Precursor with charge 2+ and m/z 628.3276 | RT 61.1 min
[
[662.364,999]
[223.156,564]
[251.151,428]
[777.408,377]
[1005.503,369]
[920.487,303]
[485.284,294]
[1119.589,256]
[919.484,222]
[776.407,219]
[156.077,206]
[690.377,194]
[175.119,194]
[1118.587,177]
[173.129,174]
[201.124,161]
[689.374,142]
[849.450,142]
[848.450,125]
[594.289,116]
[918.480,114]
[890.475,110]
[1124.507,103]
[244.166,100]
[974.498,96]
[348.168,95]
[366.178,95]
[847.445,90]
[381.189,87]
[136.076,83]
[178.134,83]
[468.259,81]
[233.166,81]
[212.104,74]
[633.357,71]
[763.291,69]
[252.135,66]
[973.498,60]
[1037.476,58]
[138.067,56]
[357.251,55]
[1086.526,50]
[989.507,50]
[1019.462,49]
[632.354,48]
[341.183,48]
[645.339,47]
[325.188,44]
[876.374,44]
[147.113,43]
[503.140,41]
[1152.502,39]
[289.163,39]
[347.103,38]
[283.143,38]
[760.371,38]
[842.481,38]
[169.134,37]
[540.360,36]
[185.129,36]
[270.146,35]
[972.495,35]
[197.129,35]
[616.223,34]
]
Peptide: HLDLDPNLYR
Assignment confidence: 50%
Runners-up: HLDIDPNLYR (50%)
Neutral mass: 1254.641 Da
Peak annotations, taking the likeliest candidate: 662.364 y(5); 223.156 a(2); 251.151 b(2); 1005.503 y(8); 175.119 y(1); 1118.587 y(9); 594.289 b(5); 890.475 y(7); 348.168 b(3)-H2O; 366.178 b(3); 136.076 Imm-Y; 212.104 int PN; 645.339 y(5)-NH3; 325.188 int PNL; 760.371 y(6)-NH3

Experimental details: Taxonomy: Danio rerio. Digestion enzyme: trypsin. Dissociation method: HCD.